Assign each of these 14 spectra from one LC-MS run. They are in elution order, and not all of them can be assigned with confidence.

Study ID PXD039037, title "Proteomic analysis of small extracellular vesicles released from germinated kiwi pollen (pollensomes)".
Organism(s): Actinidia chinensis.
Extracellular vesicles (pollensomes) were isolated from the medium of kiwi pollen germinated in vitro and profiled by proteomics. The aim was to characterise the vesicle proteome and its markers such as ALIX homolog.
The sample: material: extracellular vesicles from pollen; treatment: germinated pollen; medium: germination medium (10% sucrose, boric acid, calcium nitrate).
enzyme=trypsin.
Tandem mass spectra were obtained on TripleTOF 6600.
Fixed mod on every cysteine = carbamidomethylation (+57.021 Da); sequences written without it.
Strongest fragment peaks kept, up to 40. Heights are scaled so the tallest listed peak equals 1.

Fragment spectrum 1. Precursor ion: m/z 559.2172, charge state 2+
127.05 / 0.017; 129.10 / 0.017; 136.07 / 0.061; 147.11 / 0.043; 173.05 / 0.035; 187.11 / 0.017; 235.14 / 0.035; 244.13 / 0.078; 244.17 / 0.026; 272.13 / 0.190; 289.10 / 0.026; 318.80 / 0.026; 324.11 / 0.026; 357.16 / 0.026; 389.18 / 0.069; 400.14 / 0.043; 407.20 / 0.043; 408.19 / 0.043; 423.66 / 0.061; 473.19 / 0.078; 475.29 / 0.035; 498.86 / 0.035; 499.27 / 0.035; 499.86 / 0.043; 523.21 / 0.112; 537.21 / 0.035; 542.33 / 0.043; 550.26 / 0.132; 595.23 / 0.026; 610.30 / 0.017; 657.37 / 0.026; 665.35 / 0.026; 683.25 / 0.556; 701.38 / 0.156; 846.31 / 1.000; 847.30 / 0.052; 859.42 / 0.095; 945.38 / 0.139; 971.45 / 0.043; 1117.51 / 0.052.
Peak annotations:
mz,ion
147.11,y1
408.19,y3
523.21,y4
683.25,y5
846.31,y6
423.66,y6^2
945.38,y7
473.19,y7^2
173.05,b2
272.13,b3
595.23,b5
244.13,a3
136.07,Y immonium
Ranking:
#1 GDVYCDTCK, probability 0.95
Molecular formula: C44H68N12O18S2
Calculated monoisotopic mass: 1116.4216 Da
Precursor error: -1.6 ppm
Backbone bonds with an ion: 6 of 8
Source protein: Olee1-like protein (CEY00_Acc19133, A0A2R6QCJ2)
Precursor neutral mass: 1116.420 Da

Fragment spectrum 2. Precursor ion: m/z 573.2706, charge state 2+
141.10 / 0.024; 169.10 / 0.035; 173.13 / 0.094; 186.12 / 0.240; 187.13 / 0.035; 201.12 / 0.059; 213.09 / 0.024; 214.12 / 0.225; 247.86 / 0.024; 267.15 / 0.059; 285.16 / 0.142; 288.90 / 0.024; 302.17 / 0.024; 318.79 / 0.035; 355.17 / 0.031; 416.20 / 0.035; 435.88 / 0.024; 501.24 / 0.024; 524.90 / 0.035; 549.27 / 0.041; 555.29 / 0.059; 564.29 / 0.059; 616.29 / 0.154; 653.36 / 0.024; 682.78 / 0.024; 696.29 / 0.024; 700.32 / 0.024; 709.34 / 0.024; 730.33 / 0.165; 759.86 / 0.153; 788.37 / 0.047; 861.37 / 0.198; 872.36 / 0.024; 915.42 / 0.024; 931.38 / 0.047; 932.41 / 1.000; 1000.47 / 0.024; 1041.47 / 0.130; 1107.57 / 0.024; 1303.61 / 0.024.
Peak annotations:
mz,ion
616.29,y5
730.33,y6
861.37,y7
932.41,y8
214.12,b2
416.20,b4
267.15,b3-H2O
186.12,a2
Ranking:
#1 NVAMNPNEEK, probability 0.55
Precursor neutral mass: 1144.527 Da

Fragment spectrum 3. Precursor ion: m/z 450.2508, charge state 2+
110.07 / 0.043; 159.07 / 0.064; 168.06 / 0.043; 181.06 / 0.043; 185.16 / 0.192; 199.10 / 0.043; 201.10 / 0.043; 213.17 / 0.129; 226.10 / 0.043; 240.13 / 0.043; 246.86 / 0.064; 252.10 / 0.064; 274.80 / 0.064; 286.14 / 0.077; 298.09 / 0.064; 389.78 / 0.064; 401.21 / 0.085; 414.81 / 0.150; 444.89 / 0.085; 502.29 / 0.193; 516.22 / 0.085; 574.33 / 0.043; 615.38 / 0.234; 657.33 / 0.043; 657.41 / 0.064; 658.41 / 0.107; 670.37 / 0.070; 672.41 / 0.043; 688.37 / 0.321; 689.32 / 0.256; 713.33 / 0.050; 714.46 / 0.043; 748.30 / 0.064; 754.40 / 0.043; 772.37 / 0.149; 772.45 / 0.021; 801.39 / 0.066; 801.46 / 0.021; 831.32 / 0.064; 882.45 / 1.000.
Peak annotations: none made
Ranking: no peptide assigned
Precursor neutral mass: 898.487 Da

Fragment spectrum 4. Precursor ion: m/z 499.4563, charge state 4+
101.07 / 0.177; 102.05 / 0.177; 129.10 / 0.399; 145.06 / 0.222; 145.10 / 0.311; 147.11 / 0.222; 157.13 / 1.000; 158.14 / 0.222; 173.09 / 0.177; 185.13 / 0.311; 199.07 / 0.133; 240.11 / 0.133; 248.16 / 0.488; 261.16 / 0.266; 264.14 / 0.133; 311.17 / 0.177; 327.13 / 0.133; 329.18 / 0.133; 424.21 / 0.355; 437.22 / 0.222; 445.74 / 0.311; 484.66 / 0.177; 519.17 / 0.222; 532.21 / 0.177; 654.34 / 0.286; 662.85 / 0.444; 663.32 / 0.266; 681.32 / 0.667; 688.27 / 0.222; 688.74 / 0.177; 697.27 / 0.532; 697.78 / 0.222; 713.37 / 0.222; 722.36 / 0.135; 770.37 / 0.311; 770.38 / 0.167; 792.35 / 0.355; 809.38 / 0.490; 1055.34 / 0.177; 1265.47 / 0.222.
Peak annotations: none made
Ranking: none found
Precursor neutral mass: 1993.796 Da

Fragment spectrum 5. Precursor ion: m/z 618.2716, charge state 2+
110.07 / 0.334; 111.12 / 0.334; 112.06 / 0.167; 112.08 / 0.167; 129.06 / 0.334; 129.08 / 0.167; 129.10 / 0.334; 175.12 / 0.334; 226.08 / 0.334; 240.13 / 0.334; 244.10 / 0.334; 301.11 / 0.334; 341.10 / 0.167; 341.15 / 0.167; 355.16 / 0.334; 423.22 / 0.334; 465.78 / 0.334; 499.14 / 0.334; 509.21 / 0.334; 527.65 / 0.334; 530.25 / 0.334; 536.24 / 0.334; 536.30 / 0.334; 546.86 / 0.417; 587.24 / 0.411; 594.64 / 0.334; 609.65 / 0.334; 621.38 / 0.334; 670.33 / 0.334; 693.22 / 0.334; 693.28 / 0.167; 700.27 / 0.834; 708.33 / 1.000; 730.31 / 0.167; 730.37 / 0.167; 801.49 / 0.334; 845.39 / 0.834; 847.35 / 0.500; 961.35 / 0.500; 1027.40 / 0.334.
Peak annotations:
mz,ion
708.33,y6
845.39,y7
700.27,b6
847.35,b7
129.10,y1-H2O
226.08,b2-H2O
110.07,H immonium
Ranking:
#1 [Acetyl]-SNFHGDFNQK, probability 0.45
Precursor neutral mass: 1234.529 Da

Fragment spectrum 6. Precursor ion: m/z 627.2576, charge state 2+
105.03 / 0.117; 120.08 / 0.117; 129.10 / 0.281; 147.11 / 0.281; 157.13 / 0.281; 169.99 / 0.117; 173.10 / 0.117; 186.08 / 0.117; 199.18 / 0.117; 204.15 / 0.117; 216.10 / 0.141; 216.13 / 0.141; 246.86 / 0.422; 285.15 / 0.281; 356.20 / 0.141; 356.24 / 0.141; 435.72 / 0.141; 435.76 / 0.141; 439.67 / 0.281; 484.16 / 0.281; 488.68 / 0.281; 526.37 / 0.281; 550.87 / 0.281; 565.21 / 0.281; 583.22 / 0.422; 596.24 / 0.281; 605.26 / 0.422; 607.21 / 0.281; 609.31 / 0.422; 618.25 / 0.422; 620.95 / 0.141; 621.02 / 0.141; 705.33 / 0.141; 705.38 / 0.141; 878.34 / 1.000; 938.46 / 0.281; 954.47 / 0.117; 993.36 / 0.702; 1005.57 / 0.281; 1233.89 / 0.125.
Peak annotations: none made
Ranking: none found
Precursor neutral mass: 1252.501 Da

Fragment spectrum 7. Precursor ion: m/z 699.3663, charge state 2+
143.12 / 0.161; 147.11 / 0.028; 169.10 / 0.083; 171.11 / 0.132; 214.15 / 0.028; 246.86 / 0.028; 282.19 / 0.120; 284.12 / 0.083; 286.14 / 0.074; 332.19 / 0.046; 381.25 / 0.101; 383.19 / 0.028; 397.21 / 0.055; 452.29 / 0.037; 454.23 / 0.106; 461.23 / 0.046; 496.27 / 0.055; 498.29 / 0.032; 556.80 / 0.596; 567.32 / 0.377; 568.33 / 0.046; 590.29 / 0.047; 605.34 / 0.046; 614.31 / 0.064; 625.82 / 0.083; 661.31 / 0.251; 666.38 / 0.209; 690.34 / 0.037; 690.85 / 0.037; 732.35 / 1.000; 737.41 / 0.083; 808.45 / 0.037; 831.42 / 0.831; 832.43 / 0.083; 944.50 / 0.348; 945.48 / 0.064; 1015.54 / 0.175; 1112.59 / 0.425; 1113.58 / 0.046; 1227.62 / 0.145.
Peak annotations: none made
Ranking: none found
Precursor neutral mass: 1396.718 Da

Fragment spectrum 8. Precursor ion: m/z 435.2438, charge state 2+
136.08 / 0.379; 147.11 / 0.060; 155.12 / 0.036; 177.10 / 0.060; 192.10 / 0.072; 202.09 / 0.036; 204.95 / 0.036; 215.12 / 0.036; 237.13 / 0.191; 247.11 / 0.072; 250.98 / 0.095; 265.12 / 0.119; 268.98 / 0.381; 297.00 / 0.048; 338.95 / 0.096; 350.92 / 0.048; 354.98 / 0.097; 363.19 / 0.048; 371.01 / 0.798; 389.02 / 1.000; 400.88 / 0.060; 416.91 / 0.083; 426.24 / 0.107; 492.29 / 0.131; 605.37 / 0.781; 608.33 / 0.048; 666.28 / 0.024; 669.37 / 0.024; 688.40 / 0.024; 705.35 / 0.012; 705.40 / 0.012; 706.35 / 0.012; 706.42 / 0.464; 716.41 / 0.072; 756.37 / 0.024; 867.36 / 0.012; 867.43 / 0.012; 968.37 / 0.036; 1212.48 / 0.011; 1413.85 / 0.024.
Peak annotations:
mz,ion
147.11,y1
492.29,y4
605.37,y5
706.42,y6
265.12,b2
688.40,y6-H2O
237.13,a2
426.24,precursor-H2O^2
136.08,Y immonium
Ranking:
#1 YTLTMLK, probability 0.70
Precursor neutral mass: 868.473 Da

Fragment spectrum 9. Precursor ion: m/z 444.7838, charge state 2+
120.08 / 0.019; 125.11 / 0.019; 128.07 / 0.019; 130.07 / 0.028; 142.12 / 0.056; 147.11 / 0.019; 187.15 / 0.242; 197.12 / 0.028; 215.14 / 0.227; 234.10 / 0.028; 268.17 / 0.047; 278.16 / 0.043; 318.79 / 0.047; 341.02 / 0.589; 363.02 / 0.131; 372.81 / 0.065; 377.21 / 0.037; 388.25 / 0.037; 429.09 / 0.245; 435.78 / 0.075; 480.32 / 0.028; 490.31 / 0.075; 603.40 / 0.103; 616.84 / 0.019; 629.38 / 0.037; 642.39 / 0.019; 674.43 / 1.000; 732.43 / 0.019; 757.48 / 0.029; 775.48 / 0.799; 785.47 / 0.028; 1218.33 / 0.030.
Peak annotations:
mz,ion
147.11,y1
278.16,y2
490.31,y4
603.40,y5
674.43,y6
775.48,y7
215.14,b2
757.48,y7-H2O
268.17,b3-H2O
187.15,a2
435.78,precursor-H2O^2
Ranking:
#1 ITALLVMK, probability 0.95
Molecular formula: C41H77N9O10S
Calculated monoisotopic mass: 887.5514 Da
Precursor error: +1.8 ppm
Backbone bonds with an ion: 6 of 7
Precursor neutral mass: 887.553 Da

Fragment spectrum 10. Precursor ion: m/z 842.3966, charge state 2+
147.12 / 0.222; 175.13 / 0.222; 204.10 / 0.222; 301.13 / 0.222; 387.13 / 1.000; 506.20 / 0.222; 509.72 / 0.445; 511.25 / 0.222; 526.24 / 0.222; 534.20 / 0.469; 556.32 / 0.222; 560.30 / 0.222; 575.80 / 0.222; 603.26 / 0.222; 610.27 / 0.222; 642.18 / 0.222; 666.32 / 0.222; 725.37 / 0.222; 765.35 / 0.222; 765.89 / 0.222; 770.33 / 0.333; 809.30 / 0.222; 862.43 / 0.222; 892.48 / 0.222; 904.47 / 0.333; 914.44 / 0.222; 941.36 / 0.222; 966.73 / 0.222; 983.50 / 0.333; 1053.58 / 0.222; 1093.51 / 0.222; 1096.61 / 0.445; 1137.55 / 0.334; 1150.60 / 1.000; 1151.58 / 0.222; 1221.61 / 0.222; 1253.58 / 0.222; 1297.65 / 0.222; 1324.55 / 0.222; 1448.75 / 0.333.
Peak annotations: none made
Ranking: unidentified
Precursor neutral mass: 1682.779 Da

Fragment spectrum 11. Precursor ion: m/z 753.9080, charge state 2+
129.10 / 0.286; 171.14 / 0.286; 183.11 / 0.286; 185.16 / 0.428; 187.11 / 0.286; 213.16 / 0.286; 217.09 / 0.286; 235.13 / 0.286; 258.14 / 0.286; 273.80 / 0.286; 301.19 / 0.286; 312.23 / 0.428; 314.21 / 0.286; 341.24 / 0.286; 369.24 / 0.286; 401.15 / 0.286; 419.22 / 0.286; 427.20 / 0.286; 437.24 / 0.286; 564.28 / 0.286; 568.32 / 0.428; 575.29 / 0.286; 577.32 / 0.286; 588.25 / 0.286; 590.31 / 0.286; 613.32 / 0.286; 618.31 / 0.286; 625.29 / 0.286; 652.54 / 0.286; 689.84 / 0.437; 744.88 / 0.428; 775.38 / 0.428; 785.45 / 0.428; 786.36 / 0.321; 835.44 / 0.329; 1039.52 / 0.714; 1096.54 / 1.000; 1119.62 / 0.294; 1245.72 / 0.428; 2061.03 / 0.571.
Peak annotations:
mz,ion
1039.52,y9
1096.54,y10
213.16,b2
312.23,b3
Ranking:
#1 IVVVGVFPEFSGEK, probability 0.35
Precursor neutral mass: 1505.801 Da

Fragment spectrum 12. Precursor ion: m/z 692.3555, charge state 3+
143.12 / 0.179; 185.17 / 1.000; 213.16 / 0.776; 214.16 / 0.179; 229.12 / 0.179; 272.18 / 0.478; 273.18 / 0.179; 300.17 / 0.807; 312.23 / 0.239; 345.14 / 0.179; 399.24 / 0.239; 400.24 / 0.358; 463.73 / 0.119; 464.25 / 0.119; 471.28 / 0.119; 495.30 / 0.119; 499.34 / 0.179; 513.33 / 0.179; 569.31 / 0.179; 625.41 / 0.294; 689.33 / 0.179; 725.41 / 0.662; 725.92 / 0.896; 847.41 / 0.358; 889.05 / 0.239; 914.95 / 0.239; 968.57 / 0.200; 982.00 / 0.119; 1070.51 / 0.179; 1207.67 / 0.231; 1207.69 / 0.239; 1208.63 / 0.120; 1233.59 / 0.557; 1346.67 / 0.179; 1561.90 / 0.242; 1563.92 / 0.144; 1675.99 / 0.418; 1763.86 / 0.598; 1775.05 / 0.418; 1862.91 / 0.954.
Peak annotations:
mz,ion
569.31,y5
1233.59,y10
1346.67,y11
1763.86,y15
1862.91,y16
213.16,b2
312.23,b3
185.17,a2
Ranking:
#1 VLVASCVLYSEVWHTVGR, probability 0.30
Precursor neutral mass: 2074.045 Da

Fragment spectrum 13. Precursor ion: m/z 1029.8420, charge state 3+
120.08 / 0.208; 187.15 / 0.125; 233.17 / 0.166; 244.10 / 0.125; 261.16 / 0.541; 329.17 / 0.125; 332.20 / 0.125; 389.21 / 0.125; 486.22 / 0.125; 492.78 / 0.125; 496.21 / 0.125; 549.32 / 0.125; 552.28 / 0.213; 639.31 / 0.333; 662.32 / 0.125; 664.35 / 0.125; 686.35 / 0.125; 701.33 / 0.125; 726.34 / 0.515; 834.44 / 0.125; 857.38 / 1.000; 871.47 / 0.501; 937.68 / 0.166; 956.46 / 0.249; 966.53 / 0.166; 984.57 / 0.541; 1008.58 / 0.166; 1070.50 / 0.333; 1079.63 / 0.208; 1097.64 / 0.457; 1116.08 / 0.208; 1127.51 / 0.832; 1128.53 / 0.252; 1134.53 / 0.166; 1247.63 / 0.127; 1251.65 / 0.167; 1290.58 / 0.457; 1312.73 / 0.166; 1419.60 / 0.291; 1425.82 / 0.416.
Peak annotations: none made
Ranking: not identified
Precursor neutral mass: 3086.504 Da

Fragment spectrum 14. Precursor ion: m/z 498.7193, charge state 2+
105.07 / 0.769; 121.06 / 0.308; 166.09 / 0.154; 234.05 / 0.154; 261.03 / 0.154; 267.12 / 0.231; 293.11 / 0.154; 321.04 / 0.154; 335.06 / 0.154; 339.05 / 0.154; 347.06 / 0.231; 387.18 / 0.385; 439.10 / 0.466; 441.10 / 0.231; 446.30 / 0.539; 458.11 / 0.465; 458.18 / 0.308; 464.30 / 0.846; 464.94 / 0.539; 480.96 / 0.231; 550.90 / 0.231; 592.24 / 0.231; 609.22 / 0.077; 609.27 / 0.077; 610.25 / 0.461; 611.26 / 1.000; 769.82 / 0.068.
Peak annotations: none made
Ranking: unassigned
Precursor neutral mass: 995.424 Da